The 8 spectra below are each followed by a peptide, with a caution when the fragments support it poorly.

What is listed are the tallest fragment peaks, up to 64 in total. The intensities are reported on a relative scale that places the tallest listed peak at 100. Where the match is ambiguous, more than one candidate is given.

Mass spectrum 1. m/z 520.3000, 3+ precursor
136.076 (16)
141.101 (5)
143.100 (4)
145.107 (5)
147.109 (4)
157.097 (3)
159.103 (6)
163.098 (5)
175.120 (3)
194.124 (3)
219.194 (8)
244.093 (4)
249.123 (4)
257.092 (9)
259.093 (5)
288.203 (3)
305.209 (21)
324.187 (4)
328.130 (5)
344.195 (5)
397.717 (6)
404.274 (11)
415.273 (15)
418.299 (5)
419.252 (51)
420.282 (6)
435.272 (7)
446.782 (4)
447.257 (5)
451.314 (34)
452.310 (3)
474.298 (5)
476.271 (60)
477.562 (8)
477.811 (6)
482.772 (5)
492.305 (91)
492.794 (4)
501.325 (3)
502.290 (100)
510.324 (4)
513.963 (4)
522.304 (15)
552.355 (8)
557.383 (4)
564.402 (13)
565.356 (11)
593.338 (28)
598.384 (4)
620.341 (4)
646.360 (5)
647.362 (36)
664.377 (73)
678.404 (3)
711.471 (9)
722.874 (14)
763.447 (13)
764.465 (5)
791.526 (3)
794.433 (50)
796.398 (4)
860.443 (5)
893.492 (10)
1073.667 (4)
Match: [iTRAQ8plex]-VGADFVAASFIR via the M+2 peak
Confidence: 99%
Annotation: 664.377 y6, 794.433 b5, 647.362 b4, 593.338 y5, 522.304 y4, 763.447 y7, 404.274 b1, 893.492 b6, 435.272 y3, 646.360 y6-H2O, 244.093 internal-GAD, 288.203 y2, 175.120 y1

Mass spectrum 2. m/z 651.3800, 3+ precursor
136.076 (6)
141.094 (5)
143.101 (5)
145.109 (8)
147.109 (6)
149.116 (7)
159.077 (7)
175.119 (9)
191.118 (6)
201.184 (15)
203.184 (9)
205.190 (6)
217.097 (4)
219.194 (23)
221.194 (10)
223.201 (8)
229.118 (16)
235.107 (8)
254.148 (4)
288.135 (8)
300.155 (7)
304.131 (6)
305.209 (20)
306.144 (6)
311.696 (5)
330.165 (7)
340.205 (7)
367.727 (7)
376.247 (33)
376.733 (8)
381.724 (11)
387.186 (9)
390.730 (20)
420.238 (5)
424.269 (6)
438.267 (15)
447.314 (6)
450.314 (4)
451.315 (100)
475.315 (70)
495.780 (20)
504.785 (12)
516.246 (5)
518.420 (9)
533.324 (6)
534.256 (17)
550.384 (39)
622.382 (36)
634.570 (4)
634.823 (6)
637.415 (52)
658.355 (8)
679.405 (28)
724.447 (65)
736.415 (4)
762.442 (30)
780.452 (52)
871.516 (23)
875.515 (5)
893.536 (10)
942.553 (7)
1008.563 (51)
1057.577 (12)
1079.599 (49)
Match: [iTRAQ8plex]-AVFGTIDAFSSVK[iTRAQ8plex] via the M+2 peak
Confidence: 99%
Annotation: 451.315 y1, 475.315 b2, 724.447 y4, 637.415 y3, 780.452 b5, 1008.563 b7, 1079.599 b8, 550.384 y2, 622.382 b3, 376.247 b1, 762.442 b5-H2O, 679.405 b4, 871.516 y5, 305.209 intact tag, 229.118 internal-ID, 1057.577 y7, 893.536 b6, 387.186 internal-GTID, 288.135 internal-FGT-H2O, 235.107 internal-FS, 300.155 internal-IDA, 330.165 internal-TID, 159.077 internal-GT, 942.553 y6, 306.144 internal-FGT, 217.097 internal-FS-H2O

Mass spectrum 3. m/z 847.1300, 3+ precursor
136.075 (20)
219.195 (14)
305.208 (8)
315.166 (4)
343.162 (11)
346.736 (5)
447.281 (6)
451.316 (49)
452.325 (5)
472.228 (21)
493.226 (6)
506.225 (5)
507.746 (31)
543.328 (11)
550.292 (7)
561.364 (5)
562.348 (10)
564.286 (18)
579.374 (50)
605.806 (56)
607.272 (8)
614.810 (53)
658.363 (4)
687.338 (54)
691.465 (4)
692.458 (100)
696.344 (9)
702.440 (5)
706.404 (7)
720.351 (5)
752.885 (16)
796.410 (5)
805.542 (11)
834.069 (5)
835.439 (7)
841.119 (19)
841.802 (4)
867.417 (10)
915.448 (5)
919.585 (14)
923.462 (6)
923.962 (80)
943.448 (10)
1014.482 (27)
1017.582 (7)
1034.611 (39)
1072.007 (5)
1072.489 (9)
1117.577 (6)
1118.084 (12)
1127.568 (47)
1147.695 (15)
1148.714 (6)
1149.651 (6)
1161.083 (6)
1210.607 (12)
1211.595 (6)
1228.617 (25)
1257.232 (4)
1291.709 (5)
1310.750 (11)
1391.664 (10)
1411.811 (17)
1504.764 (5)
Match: [iTRAQ8plex]-AAGYEM[Oxidation]AITYLDNILQK[iTRAQ8plex] via the M+1 peak
Confidence: 99%
Annotation: 692.458 y3, 579.374 y2, 451.316 y1, 1127.568 b8, 1034.611 y6, 1014.482 b7, 1228.617 b9, 136.075 imm. Y, 841.119 precursor-NH3^3+, 1411.811 y9, 1147.695 y7, 919.585 y5, 1210.607 b9-H2O, 1310.750 y8, 805.542 y4, 343.162 internal-LDN, 1391.664 b10, 562.348 y2-NH3, 943.448 b6, 1017.582 y6-NH3, 706.404 y9^2+, 493.226 internal-TYLD, 447.281 b2, 796.410 b5, 915.448 a6, 506.225 internal-YLDN, 1504.764 b11, 561.364 y2-H2O, 346.736 y3^2+

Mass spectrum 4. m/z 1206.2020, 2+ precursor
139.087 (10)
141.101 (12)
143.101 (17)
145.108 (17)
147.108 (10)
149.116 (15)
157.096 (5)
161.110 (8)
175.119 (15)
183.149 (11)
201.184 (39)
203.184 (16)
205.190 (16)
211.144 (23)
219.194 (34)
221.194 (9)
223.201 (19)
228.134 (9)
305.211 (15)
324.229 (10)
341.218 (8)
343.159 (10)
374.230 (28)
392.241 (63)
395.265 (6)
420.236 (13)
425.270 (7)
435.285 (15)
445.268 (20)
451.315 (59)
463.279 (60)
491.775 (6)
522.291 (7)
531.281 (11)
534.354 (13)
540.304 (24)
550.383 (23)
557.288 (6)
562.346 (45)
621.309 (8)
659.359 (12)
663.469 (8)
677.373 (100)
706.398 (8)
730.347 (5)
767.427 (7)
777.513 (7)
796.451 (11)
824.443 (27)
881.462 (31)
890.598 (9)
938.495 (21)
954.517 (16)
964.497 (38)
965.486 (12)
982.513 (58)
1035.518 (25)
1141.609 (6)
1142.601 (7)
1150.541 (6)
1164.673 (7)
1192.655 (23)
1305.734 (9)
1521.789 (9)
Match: [iTRAQ8plex]-SAVDFGTPLLTN[Deamidated]LNLVK[iTRAQ8plex]
Confidence: 80%
Not ruled out: [iTRAQ8plex]-SAVDFGTPLLTNLNLVK[iTRAQ8plex] via the M+1 peak (confidence 10%)
The 1 Da shift has two readings: isotope or deamidation.
Annotation, assuming the first: 677.373 b4, 392.241 b1, 463.279 b2, 451.315 y1, 982.513 b7, 562.346 b3, 964.497 b7-H2O, 881.462 b6, 824.443 b5, 1192.655 b9, 211.144 internal-PL, 550.383 y2, 445.268 b2-H2O, 954.517 a7, 435.285 a2, 305.211 intact tag, 534.354 a3, 659.359 b4-H2O, 796.451 a5, 183.149 internal-PL-CO, 343.159 internal-N[Deamidated]LN, 324.229 internal-PLL, 890.598 y5, 228.134 internal-LN, 1521.789 b12, 1305.734 b10, 341.218 internal-LNL, 663.469 y3, 777.513 y4, 425.270 internal-TPLL

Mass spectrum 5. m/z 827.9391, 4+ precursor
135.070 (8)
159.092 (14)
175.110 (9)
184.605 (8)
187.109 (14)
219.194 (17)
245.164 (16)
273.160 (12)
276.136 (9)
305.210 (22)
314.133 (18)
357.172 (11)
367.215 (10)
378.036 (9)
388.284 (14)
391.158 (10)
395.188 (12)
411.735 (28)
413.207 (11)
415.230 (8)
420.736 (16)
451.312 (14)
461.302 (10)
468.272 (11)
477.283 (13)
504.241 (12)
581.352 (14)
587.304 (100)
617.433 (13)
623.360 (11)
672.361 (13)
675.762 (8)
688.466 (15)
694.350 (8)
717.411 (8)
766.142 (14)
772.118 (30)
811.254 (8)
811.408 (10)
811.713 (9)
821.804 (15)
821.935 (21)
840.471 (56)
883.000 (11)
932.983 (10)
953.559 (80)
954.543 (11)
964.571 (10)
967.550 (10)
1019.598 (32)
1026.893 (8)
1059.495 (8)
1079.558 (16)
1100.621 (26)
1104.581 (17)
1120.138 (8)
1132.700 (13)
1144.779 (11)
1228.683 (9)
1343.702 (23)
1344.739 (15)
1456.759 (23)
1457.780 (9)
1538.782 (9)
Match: [iTRAQ8plex]-YLSTALFQDLWDEM[Oxidation]AALK[iTRAQ8plex]PESVGV via the M+1 peak
Confidence: 80%
Not ruled out: [iTRAQ8plex]-YLSTALFQDLW[Oxidation]DEMAALK[iTRAQ8plex]PESVGV via the M+1 peak (confidence 10%)
Localization is not certain.
Annotation, assuming the first: 587.304 y6, 953.559 b6, 840.471 b5, 1019.598 y7, 1100.621 b7, 1343.702 b9, 305.210 intact tag, 314.133 internal-PES, 1104.581 y17^2+, 688.466 internal-AALK[iTRAQ8plex], 159.092 imm. W, 581.352 b2, 1132.700 y8, 504.241 internal-LFQD, 357.172 internal-QDL, 468.272 b1, 391.158 internal-FQD, 1228.683 b8, 175.110 y2

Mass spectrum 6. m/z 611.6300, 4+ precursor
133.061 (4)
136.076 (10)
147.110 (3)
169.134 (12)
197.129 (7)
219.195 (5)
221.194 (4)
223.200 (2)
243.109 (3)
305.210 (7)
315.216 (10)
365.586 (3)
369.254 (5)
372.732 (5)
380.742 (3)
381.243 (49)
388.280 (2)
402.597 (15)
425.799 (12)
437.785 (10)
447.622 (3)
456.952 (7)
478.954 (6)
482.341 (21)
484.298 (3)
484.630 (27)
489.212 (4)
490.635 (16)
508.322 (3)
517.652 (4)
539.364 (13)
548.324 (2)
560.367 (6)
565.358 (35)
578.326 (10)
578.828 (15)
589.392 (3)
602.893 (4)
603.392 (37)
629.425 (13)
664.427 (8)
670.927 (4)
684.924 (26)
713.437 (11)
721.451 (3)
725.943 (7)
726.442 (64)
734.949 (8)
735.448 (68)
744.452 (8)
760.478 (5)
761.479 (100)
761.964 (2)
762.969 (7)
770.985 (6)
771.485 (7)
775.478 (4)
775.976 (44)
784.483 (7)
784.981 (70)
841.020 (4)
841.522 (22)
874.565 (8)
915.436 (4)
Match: [iTRAQ8plex]-K[iTRAQ8plex]LINQYTVLPVK[iTRAQ8plex]N via the M+1 peak
Confidence: 99%
Annotation: 761.479 y4, 784.981 b8^2+, 735.448 b7^2+, 726.442 b7-H2O^2+, 381.243 y4^2+, 775.976 b8-H2O^2+, 603.392 b5^2+, 565.358 y2, 684.924 b6^2+, 841.522 b9^2+, 482.341 b3^2+, 629.425 internal-PVK[iTRAQ8plex], 539.364 b4^2+, 169.134 internal-PV-CO, 425.799 b2^2+, 136.076 imm. Y, 437.785 y5^2+, 874.565 y5, 664.427 y3, 744.452 y4-NH3, 197.129 internal-PV, 305.210 intact tag, 372.732 y4-NH3^2+, 133.061 y1, 243.109 internal-NQ

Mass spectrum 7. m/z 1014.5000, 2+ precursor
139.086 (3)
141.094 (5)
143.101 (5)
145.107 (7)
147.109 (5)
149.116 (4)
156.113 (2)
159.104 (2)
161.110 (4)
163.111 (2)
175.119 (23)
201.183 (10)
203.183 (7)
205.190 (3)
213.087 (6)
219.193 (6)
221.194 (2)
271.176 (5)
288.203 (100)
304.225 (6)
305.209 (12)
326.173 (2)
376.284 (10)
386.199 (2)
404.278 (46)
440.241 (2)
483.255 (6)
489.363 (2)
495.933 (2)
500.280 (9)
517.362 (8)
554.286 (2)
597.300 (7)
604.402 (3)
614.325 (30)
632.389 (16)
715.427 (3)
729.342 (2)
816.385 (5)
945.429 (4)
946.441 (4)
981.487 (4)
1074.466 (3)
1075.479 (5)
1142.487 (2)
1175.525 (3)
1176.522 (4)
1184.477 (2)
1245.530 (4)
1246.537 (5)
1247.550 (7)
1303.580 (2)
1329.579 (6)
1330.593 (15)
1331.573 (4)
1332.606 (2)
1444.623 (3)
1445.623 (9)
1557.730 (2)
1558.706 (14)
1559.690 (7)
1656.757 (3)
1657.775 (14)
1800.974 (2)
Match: [iTRAQ8plex]-VLDM[Oxidation]ATEESDNPDLR via the M+3 peak
Confidence: 99%
Annotation: 288.203 y2, 404.278 b1, 614.325 y5, 175.119 y1, 632.389 b3, 1330.593 y12-CH4SO isotope, 305.209 intact tag, 376.284 a1, 1445.623 y13-CH4SO isotope, 500.280 y4, 517.362 b2, 1247.550 y11 isotope, 597.300 y5-NH3, 213.087 internal-PD, 1329.579 y12-CH4SO, 483.255 y4-NH3, 816.385 y7, 1246.537 y11, 271.176 y2-NH3, 1176.522 y10 isotope, 945.429 y8, 715.427 b4-CH4SO, 1444.623 y13-CH4SO, 604.402 a3, 1175.525 y10, 1074.466 y9, 386.199 y3-NH3, 489.363 a2, 729.342 y6

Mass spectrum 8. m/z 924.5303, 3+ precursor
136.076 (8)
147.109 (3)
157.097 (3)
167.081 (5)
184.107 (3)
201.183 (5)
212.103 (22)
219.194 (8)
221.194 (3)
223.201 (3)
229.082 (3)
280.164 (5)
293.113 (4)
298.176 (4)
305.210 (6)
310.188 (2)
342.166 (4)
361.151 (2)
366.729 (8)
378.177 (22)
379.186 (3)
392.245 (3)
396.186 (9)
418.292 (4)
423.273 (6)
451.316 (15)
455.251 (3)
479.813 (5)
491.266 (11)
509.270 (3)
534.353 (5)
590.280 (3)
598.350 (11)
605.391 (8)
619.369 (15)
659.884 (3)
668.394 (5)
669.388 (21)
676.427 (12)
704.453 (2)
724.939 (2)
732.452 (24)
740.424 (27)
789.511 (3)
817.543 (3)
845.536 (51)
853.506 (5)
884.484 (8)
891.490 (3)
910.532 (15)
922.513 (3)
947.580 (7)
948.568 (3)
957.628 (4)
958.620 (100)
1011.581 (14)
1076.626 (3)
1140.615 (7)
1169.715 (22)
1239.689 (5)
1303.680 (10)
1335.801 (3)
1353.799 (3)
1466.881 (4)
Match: [iTRAQ8plex]-SVQLLLPNPSIYETGIAAM[Oxidation]K[iTRAQ8plex] via the M+2 peak
Confidence: 99%
Annotation: 958.620 b6, 845.536 b5, 740.424 y4, 732.452 b4, 212.103 internal-PN, 1169.715 b8, 669.388 y3, 619.369 b3, 910.532 y6, 451.316 y1, 1011.581 y7, 676.427 y4-CH4SO, 598.350 y2, 1303.680 y9, 396.186 internal-PNPS, 605.391 y3-CH4SO, 136.076 imm. Y, 947.580 y7-CH4SO, 1140.615 y8, 305.210 intact tag, 280.164 internal-PSI-H2O, 1239.689 y9-CH4SO, 853.506 y5, 534.353 y2-CH4SO, 293.113 internal-YE, 1466.881 b11, 298.176 internal-PSI, 392.245 b1, 184.107 internal-PN-CO, 590.280 internal-PSIYE, 1353.799 b10, 789.511 y5-CH4SO, 509.270 internal-PNPSI, 817.543 a5, 1076.626 y8-CH4SO, 704.453 a4

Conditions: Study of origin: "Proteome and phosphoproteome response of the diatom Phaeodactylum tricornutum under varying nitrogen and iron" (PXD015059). Taxon: Phaeodactylum tricornutum. The diatom Phaeodactylum tricornutum was grown under varying iron levels over a diel cycle, or under short-term nitrogen changes with different nitrogen sources. The proteome and phosphoproteome were profiled with iTRAQ labelling to find phosphorylation changes tied to nutrient status. Enzyme: trypsin. Instrument | LTQ Orbitrap Velos.